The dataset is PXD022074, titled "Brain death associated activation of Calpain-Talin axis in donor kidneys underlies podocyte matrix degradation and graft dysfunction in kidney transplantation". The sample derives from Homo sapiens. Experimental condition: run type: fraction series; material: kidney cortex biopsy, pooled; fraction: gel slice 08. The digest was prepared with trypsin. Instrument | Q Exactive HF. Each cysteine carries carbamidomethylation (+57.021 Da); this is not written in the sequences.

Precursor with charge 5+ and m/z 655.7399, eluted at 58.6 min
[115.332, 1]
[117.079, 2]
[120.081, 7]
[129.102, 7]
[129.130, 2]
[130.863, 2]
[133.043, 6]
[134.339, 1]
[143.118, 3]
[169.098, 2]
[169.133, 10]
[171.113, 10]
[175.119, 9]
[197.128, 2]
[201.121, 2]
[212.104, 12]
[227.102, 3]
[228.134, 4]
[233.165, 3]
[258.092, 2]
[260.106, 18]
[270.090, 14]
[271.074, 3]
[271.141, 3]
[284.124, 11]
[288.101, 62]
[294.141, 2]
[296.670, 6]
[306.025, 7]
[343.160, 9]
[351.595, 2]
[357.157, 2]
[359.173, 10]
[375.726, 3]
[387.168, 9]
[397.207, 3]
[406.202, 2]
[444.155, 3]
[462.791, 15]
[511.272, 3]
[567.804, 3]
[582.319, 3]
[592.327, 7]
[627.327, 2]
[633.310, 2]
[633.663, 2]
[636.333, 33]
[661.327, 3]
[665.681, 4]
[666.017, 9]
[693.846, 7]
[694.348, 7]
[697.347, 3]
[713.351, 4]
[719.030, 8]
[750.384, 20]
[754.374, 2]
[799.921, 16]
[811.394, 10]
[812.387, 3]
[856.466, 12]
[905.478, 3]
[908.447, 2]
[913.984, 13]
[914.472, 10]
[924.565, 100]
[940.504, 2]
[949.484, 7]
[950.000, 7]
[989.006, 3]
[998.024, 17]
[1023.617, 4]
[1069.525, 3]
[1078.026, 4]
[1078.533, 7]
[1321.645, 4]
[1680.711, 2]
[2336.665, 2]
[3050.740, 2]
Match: LGGDPEKINPVCPADLVIDHSIQVDFNRR (confidence 0.98)
Mods: only the fixed ones; Matched intensity: 41%; Cleavages seen: 17 of 28; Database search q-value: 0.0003; Order not shown by the fragments: L1-G2, P5-K7, I8-P10, S21-D25, F26-R28
Fragment assignments:
mz,ion
175.119,y1
592.327,y4
296.670,y4²⁺
567.804,y9²⁺
636.333,y10²⁺
693.846,y11²⁺
750.384,y12²⁺
799.921,y13²⁺
856.466,y14²⁺
913.984,y15²⁺
949.484,y16²⁺
998.024,y17²⁺
665.681,y17³⁺
1078.026,y18²⁺
719.030,y18³⁺
171.113,b2
228.134,b3
343.160,b4
697.347,b7
511.272,b10²⁺
627.327,y10-H2O²⁺
905.478,y15-NH3²⁺
940.504,y16-H2O²⁺
989.006,y17-H2O²⁺
1069.525,y18-NH3²⁺
397.207,b8-NH3²⁺
143.118,a2
284.124,PAD internal
357.157,PVC internal
444.155,CPAD internal
120.081,immonium F
133.043,immonium C(cam)
694.348,y11²⁺ 13C
1078.533,y18²⁺ 13C